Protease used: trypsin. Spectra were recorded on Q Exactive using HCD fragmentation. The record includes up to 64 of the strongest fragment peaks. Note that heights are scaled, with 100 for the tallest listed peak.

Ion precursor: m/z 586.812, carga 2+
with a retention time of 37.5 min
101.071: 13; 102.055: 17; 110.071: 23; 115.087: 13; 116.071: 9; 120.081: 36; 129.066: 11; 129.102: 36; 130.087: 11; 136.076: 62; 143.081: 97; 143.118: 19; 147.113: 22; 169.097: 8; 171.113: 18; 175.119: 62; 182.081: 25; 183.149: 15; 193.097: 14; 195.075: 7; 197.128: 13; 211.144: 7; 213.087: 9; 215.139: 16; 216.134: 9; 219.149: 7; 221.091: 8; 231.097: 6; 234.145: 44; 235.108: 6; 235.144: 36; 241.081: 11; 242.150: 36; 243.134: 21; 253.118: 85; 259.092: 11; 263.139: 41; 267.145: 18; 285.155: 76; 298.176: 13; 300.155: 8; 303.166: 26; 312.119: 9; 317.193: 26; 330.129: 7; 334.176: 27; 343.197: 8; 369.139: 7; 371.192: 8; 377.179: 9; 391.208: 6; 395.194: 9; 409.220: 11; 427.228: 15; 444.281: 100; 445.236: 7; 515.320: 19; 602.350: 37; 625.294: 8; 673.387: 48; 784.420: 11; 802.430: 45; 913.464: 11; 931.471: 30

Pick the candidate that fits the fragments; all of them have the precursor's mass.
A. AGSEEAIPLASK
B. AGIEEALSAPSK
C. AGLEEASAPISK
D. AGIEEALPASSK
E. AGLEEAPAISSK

Choice C, AGLEEASAPISK.

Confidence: 99%
Peak annotations:
- y1, 147.11
- y2, 234.15
- y4, 444.28
- y5, 515.32
- y6, 602.35
- y7, 673.39
- y8, 802.43
- y9, 931.47
- b2, 129.07
- b3, 242.15
- b4, 371.19
- y1-H2O, 129.10
- y1-NH3, 130.09
- y2-H2O, 216.13
- y8-H2O, 784.42
- y9-H2O, 913.46
- a2, 101.07
- a4, 343.20
- int PIS, 298.18
- int GLE, 300.16
- int EEA-H2O, 312.12
- int EEA, 330.13
- E immonium, 102.06